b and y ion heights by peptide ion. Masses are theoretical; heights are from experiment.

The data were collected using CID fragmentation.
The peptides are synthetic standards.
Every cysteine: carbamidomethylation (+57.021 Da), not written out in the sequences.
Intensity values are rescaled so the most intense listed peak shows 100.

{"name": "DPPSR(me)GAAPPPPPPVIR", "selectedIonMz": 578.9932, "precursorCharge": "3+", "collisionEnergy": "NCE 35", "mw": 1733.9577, "peaks": [[310.140, 1, "b(3)"], [383.696, 3, "b(8)(2+)"], [388.245, 7, "y(7)(2+)"], [432.222, 25, "b(9)(2+)"], [436.771, 16, "y(8)(2+)"], [480.749, 30, "b(10)(2+)"], [485.298, 100, "y(9)(2+)"], [520.816, 8, "y(10)(2+)"], [529.275, 14, "b(11)(2+)"], [556.335, 2, "y(11)(2+)"], [567.289, 5, "b(5)"], [624.310, 1, "b(6)"], [678.430, 7, "y(6)"], [695.347, 3, "b(7)"], [713.420, 1, "y(14)(2+)"], [761.946, 8, "y(15)(2+)"], [766.384, 53, "b(8)"], [775.482, 12, "y(7)"], [863.437, 3, "b(9)"], [872.535, 8, "y(8)"], [960.490, 1, "b(10)"], [969.588, 2, "y(9)"]]}

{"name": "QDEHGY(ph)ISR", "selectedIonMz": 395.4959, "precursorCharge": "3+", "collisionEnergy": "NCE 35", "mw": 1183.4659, "peaks": [[175.119, 14, "y(1)"], [188.121, 19, "y(3)(2+)"], [244.093, 7, "b(2)"], [255.601, 2, "b(4)(2+)"], [262.151, 100, "y(2)"], [309.636, 5, "y(4)(2+)"], [338.147, 62, "y(5)(2+)"], [373.135, 10, "b(3)"], [375.235, 84, "y(3)"], [405.626, 3, "b(6)(2+)"], [406.676, 40, "y(6)(2+)"], [462.168, 49, "b(7)(2+)"], [471.197, 42, "y(7)(2+)"], [505.684, 7, "b(8)(2+)"], [510.194, 8, "b(4)"], [528.711, 26, "y(8)(2+)"], [618.265, 4, "y(4)"], [675.286, 7, "y(5)"]]}

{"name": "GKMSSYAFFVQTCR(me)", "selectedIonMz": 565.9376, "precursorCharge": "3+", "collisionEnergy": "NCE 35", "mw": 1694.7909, "peaks": [[186.124, 4, "b(2)"], [189.135, 4, "y(1)"], [289.639, 9, "y(4)(2+)"], [339.174, 25, "y(5)(2+)"], [349.165, 30, "y(2)"], [363.168, 3, "b(7)(2+)"], [404.196, 18, "b(4)"], [412.708, 26, "y(6)(2+)"], [436.702, 25, "b(8)(2+)"], [450.213, 75, "y(3)"], [486.242, 21, "y(7)(2+)"], [491.228, 8, "b(5)"], [510.236, 80, "b(9)(2+)"], [521.761, 7, "y(8)(2+)"], [559.771, 26, "b(10)(2+)"], [578.271, 100, "y(4)"], [603.292, 4, "y(9)(2+)"], [623.800, 63, "b(11)(2+)"], [654.292, 11, "b(6)"], [674.324, 16, "b(12)(2+)"], [677.340, 51, "y(5)"], [725.329, 15, "b(7)"], [754.339, 6, "b(13)(2+)"], [755.844, 2, "y(12)(2+)"], [824.408, 19, "y(6)"], [872.397, 26, "b(8)"], [971.477, 5, "y(7)"], [1019.466, 23, "b(9)"], [1118.534, 8, "b(10)"]]}

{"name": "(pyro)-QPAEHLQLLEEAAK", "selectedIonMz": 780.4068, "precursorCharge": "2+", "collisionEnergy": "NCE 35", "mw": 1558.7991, "peaks": [[289.187, 13, "y(3)"], [409.172, 1, "b(4)"], [418.230, 20, "y(4)"], [450.732, 2, "b(8)(2+)"], [451.253, 2, "y(8)(2+)"], [507.274, 7, "b(9)(2+)"], [546.231, 80, "b(5)"], [547.272, 42, "y(5)"], [571.796, 6, "b(10)(2+)"], [576.325, 46, "y(10)(2+)"], [636.317, 5, "b(11)(2+)"], [640.846, 7, "y(11)(2+)"], [659.315, 43, "b(6)"], [660.356, 45, "y(6)"], [671.836, 1, "b(12)(2+)"], [676.364, 20, "y(12)(2+)"], [724.891, 1, "y(13)(2+)"], [773.440, 23, "y(7)"], [787.373, 43, "b(7)"], [900.457, 66, "b(8)"], [901.499, 86, "y(8)"], [1013.541, 54, "b(9)"], [1014.583, 100, "y(9)"], [1142.584, 39, "b(10)"], [1151.642, 22, "y(10)"], [1271.627, 28, "b(11)"], [1342.664, 26, "b(12)"], [1351.722, 2, "y(12)"], [1413.701, 25, "b(13)"]]}

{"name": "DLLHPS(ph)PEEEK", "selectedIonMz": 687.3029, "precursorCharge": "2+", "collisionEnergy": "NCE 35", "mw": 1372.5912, "peaks": [[229.118, 11, "b(2)"], [276.155, 19, "y(2)"], [342.202, 3, "b(3)"], [448.176, 3, "y(7)(2+)"], [479.261, 98, "b(4)"], [485.208, 2, "b(8)(2+)"], [516.705, 51, "y(8)(2+)"], [534.241, 5, "y(4)"], [549.729, 5, "b(9)(2+)"], [573.247, 11, "y(9)(2+)"], [576.314, 5, "b(5)"], [614.250, 5, "b(10)(2+)"], [629.789, 29, "y(10)(2+)"], [631.293, 74, "y(5)"], [743.312, 6, "b(6)"], [798.292, 38, "y(6)"], [895.344, 100, "y(7)"], [969.408, 11, "b(8)"], [1032.403, 9, "y(8)"], [1098.450, 33, "b(9)"], [1145.487, 2, "y(9)"], [1227.493, 14, "b(10)"]]}

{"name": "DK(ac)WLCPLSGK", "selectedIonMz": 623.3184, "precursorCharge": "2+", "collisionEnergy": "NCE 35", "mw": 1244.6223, "peaks": [[204.134, 5, "y(2)"], [286.140, 35, "b(2)"], [291.166, 11, "y(3)"], [472.219, 47, "b(3)"], [480.752, 1, "y(8)(2+)"], [501.303, 44, "y(5)"], [565.805, 4, "y(9)(2+)"], [585.303, 36, "b(4)"], [661.334, 65, "y(6)"], [745.334, 28, "b(5)"], [774.418, 55, "y(7)"], [955.471, 12, "b(7)"], [960.497, 100, "y(8)"], [1042.503, 15, "b(8)"], [1099.524, 2, "b(9)"]]}

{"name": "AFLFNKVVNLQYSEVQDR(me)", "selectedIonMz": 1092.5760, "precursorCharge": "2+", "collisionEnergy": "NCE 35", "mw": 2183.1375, "peaks": [[332.197, 2, "b(3)"], [432.220, 5, "y(3)"], [479.265, 2, "b(4)"], [531.289, 9, "y(4)"], [576.288, 5, "y(9)(2+)"], [593.308, 4, "b(5)"], [660.331, 6, "y(5)"], [721.403, 7, "b(6)"], [732.378, 1, "y(12)(2+)"], [747.363, 21, "y(6)"], [796.426, 8, "y(13)(2+)"], [820.472, 41, "b(7)"], [853.447, 13, "y(14)(2+)"], [910.427, 33, "y(7)"], [919.540, 30, "b(8)"], [926.981, 19, "y(15)(2+)"], [983.523, 15, "y(16)(2+)"], [1033.583, 9, "b(9)"], [1038.485, 46, "y(8)"], [1057.057, 2, "y(17)(2+)"], [1146.667, 12, "b(10)"], [1151.569, 27, "y(9)"], [1265.612, 82, "y(10)"], [1274.726, 9, "b(11)"], [1364.680, 100, "y(11)"], [1437.789, 6, "b(12)"], [1463.749, 58, "y(12)"], [1524.821, 2, "b(13)"], [1591.844, 12, "y(13)"], [1653.864, 3, "b(14)"], [1705.887, 8, "y(14)"], [1752.932, 4, "b(15)"], [1852.955, 2, "y(15)"], [1996.017, 10, "b(17)"]]}

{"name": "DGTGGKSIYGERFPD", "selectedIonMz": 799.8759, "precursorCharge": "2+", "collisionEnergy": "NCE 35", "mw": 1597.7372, "peaks": [[231.098, 1, "y(2)"], [378.166, 3, "y(3)"], [388.146, 2, "b(5)"], [468.725, 2, "b(10)(2+)"], [516.241, 5, "b(6)"], [534.267, 11, "y(4)"], [603.273, 5, "b(7)"], [606.306, 6, "y(10)(2+)"], [611.297, 9, "b(12)(2+)"], [634.817, 3, "y(11)(2+)"], [663.310, 14, "y(5)"], [684.831, 20, "b(13)(2+)"], [713.852, 9, "y(13)(2+)"], [716.357, 8, "b(8)"], [720.331, 28, "y(6)"], [733.357, 16, "b(14)(2+)"], [742.362, 100, "y(14)(2+)"], [879.421, 5, "b(9)"], [883.394, 38, "y(7)"], [996.479, 14, "y(8)"], [1065.485, 7, "b(11)"], [1083.510, 45, "y(9)"], [1211.605, 3, "y(10)"], [1221.586, 4, "b(12)"], [1268.627, 2, "y(11)"], [1325.648, 2, "y(12)"], [1368.654, 3, "b(13)"]]}

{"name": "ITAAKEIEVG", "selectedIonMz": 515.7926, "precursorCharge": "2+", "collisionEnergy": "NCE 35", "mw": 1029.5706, "peaks": [[175.108, 10, "y(2)"], [215.139, 13, "b(2)"], [243.158, 2, "b(5)(2+)"], [286.176, 6, "b(3)"], [304.150, 5, "y(3)"], [357.213, 8, "b(4)"], [373.208, 2, "y(7)(2+)"], [408.727, 5, "y(8)(2+)"], [417.234, 14, "y(4)"], [428.742, 13, "b(8)(2+)"], [459.251, 8, "y(9)(2+)"], [478.277, 100, "b(9)(2+)"], [485.308, 10, "b(5)"], [546.277, 2, "y(5)"], [614.351, 4, "b(6)"], [674.372, 10, "y(6)"], [727.435, 17, "b(7)"], [745.409, 9, "y(7)"], [816.446, 44, "y(8)"], [856.477, 71, "b(8)"], [917.494, 5, "y(9)"]]}

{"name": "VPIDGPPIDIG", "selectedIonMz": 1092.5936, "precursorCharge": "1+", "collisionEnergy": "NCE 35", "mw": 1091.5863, "peaks": [[417.234, 2, "y(4)"], [425.239, 4, "b(4)"], [482.261, 1, "b(5)"], [514.287, 2, "y(5)"], [579.314, 4, "b(6)"], [611.340, 50, "y(6)"], [668.361, 19, "y(7)"], [676.366, 2, "b(7)"], [783.388, 6, "y(8)"], [789.451, 28, "b(8)"], [896.472, 4, "y(9)"], [904.477, 100, "b(9)"], [993.525, 19, "y(10)"], [1017.562, 54, "b(10)"]]}